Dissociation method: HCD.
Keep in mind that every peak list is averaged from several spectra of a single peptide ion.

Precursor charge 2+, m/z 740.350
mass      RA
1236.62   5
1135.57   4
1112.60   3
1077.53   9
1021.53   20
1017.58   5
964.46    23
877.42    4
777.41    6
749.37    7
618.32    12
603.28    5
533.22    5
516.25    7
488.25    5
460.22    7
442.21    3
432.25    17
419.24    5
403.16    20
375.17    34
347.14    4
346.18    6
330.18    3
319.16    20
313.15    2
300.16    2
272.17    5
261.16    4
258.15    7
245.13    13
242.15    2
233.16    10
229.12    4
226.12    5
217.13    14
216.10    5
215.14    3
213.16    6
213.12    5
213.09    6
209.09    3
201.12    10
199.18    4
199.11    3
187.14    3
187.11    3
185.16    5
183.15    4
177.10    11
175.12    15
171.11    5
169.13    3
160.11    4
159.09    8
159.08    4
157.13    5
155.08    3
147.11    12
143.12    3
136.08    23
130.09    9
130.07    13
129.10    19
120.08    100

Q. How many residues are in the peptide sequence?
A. Number of residues: 13.

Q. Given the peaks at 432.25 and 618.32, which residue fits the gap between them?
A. Observed 186.07, residue mass 186.08, matched to tryptophan (W).

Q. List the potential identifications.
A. Q(-17.03)SGFLSQMWIGDK 99%

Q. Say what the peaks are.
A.
120.08 Imm-F
129.10 y1-H2O
130.09 y1-NH3
143.12 int(IG-CO)
147.11 y1
159.09 Imm-W
171.11 int(IG)
201.12 int(LS)
216.10 int(SQ)
233.16 int(FL-CO)
261.16 int(FL)
319.16 y3
347.14 int(SQM)
375.17 a4
403.16 b4
432.25 y4
460.22 int(LSQM)
488.25 a5
516.25 b5
533.22 int(SQMW)
603.28 b6
618.32 y5
749.37 y6
877.42 y7
964.46 y8
1077.53 y9

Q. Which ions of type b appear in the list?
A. b4, b5 and b6.

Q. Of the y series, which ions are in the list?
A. y1, y3, y4, y5, y6, y7, y8 and y9.

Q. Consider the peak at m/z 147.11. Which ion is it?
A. The peak at m/z 147.11 is the ion y1, which here means the last residue (K), charge 1+.